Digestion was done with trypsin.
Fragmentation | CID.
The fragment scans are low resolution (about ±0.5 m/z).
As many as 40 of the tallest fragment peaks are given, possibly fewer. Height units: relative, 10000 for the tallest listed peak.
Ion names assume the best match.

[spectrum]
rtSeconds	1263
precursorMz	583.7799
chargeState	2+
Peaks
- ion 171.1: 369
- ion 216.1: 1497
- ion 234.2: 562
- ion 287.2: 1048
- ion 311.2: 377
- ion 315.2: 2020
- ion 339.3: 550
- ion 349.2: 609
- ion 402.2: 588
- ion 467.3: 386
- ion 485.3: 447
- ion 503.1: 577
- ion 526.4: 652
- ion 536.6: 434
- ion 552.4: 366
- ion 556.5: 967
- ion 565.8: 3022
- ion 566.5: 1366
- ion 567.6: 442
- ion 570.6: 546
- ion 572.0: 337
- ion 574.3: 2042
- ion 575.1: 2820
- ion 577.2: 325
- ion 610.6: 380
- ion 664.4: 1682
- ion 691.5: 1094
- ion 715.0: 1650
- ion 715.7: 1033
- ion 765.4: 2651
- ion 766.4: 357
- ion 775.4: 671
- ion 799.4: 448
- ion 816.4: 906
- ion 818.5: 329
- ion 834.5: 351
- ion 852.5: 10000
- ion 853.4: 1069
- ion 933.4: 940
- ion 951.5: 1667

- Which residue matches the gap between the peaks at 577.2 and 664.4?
  Observed 87.2, residue mass 87.0, matched to serine (S).

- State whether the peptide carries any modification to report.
  No, nothing to report.

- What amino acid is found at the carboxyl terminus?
  Lysine [K].

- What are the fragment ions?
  {"234.2": "y(2) +SK", "349.2": "y(3) +D", "577.2": "y(5) +DL", "664.4": "y(6) +S", "765.4": "y(7) +T", "852.5": "y(8) +S", "951.5": "y(9) +V", "216.1": "b(3) +SGA", "315.2": "b(4) +V", "402.2": "b(5) +S", "818.5": "b(9)", "933.4": "b(10) +D", "834.5": "y(8)-H2O", "485.3": "b(6)-H2O", "287.2": "a(4)", "575.1": "parent-H2O(2+)", "766.4": "y(7) 13C", "853.4": "y(8) 13C"}

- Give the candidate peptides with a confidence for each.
  SGAVSTSDLDSK - almost certain

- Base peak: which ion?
  That's y(8) at m/z 852.5, in other words the last 8 residues (STSDLDSK), charge 1+.

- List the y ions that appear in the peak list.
  y2, y3, y5, y6, y7, y8 and y9.

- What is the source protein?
  Actin-modulator (A0A8W8M5G4), residues 293 to 304 (other genes whose proteins hold it: 4).